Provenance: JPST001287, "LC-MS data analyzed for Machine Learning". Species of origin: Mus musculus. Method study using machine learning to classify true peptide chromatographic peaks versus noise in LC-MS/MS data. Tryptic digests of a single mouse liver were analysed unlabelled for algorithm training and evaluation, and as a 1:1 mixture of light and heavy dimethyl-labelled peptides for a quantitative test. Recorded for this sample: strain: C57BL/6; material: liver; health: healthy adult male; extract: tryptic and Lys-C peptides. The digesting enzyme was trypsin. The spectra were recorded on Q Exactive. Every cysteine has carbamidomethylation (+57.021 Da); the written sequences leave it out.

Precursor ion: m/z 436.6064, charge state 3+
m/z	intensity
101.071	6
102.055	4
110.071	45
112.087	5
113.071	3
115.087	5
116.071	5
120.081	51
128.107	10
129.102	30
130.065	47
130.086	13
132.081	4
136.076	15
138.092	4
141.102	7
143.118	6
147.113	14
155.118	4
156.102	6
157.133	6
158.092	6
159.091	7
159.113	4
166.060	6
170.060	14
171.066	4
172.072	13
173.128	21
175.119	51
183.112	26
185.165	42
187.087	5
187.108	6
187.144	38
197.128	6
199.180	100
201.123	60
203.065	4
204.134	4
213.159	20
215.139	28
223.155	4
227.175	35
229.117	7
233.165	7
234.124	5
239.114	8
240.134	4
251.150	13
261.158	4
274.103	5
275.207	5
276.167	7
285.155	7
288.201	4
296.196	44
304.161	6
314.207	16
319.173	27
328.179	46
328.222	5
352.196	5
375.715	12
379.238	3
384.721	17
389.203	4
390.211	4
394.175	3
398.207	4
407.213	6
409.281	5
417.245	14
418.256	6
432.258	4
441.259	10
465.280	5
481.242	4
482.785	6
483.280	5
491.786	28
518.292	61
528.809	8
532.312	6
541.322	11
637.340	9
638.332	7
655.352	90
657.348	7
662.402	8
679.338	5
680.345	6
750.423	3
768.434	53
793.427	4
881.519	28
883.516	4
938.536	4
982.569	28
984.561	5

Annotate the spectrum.
| m/z | ion |
|---|---|
| 175.12 | y(1) |
| 304.16 | y(2) |
| 417.25 | y(3) |
| 518.29 | y(4) |
| 655.35 | y(5) |
| 328.18 | y(5)²⁺ |
| 768.43 | y(6) |
| 384.72 | y(6)²⁺ |
| 881.52 | y(7) |
| 441.26 | y(7)²⁺ |
| 982.57 | y(8) |
| 491.79 | y(8)²⁺ |
| 541.32 | y(9)²⁺ |
| 227.18 | b(2) |
| 158.09 | y(1)-NH3 |
| 637.34 | y(5)-H2O |
| 319.17 | y(5)-H2O²⁺ |
| 750.42 | y(6)-H2O |
| 375.72 | y(6)-H2O²⁺ |
| 432.26 | y(7)-H2O²⁺ |
| 482.79 | y(8)-H2O²⁺ |
| 532.31 | y(9)-H2O²⁺ |
| 409.28 | b(4)-H2O |
| 199.18 | a(2) |
| 173.13 | VT-CO internal |
| 183.11 | VT-H2O internal |
| 185.17 | LV-CO internal |
| 187.14 | TL-CO internal |
| 197.13 | TL-H2O internal |
| 201.12 | VT internal |
| 213.16 | LV internal |
| 215.14 | TL internal |
| 223.16 | LH-CO internal |
| 239.11 | HT internal |
| 251.15 | LH internal |
| 296.20 | LVT-H2O internal |
| 314.21 | LVT internal |
| 328.22 | TLL internal |
| 352.20 | LHT internal |
| 465.28 | TLLH internal |
| 481.24 | HTLE internal |
| 102.06 | E immonium |
| 110.07 | H immonium |
| 112.09 | R-NH3 immonium |

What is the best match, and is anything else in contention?
- ILVTLLHTLER, probability 0.99

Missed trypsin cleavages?
No site was missed.